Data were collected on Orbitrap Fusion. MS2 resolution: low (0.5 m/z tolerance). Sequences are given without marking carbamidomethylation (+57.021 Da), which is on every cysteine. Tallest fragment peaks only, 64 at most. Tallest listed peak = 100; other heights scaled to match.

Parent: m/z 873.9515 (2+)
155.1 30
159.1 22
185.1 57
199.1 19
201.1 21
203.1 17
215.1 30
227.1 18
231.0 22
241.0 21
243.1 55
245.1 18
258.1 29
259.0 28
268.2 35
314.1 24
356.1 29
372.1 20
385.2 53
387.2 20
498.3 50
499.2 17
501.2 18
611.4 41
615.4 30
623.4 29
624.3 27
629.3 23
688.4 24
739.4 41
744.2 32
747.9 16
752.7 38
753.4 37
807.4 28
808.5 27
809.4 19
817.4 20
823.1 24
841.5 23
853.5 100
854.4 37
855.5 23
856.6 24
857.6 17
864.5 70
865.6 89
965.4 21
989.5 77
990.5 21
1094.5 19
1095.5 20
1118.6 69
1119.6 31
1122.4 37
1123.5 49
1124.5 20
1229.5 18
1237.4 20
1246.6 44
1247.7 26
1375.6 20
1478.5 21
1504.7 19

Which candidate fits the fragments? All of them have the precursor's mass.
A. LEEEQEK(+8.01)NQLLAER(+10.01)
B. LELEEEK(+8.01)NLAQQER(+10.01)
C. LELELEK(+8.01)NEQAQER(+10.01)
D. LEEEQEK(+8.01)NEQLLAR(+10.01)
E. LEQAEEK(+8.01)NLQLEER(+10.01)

Select A (LEEEQEK(+8.01)NQLLAER(+10.01)).

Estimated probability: 99%
Explained peaks:
185.1	y1
314.1	y2
385.2	y3
498.3	y4
611.4	y5
739.4	y6
853.5	y7
989.5	y8
1118.6	y9
1246.6	y10
1375.6	y11
688.4	y11^2
1504.7	y12
753.4	y12^2
817.4	y13^2
243.1	b2
372.1	b3
501.2	b4
629.3	b5
215.1	a2
864.5	parent-H2O^2
499.2	y4 13C
854.4	y7 13C
990.5	y8 13C
1119.6	y9 13C
1247.7	y10 13C